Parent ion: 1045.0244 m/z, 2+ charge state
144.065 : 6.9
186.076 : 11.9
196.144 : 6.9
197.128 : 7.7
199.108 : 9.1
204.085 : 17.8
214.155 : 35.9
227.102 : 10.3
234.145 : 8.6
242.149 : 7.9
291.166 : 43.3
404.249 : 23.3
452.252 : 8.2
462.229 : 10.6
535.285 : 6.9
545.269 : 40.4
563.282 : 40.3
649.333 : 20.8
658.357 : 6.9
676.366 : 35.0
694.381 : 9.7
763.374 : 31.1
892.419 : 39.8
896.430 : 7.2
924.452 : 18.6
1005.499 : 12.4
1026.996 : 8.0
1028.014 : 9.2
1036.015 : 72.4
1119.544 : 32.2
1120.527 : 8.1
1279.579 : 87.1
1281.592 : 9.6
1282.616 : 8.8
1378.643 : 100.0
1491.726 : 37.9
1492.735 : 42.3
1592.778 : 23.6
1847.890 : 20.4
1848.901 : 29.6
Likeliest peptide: QIGPTTIVC[+57.0215]NIENGGMLGSK
Confidence in the match: 99%
Elemental formula: C87H149N25O30S2; Precursor mass error: -0.1 ppm; Intensity explained: 74%; Backbone bonds with an ion: 14 of 19; Protein's organism: Nezara viridula; Neutral mass: 2088.034 Da; Residues whose order the peaks leave open: Q1-I2, G3-T5, S19-K20
Peak identities: PT internal 199.108 | a2 214.155 | y2 234.145 | b2 242.149 | y3 291.166 | y4 404.249 | y5 535.285 | y7 649.333 | b7-NH3 694.381 | y8 763.374 | y9 892.419 | y18++ 924.452 | y10 1005.499 | precursor-H2O++ 1036.015 | y11 1119.544 | y12 1279.579 | y13 1378.643 | y14 1491.726 | y14 13C 1492.735 | y15 1592.778 | y18 1847.890 | y18 13C 1848.901

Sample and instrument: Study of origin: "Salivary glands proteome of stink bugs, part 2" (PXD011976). The sample is from Nezara viridula. Conditions of this sample: material: salivary glands; sex and stage: mature female; extract: soluble protein extract, trypsin digest. Digestion enzyme: trypsin. The spectra were recorded on Q Exactive Plus.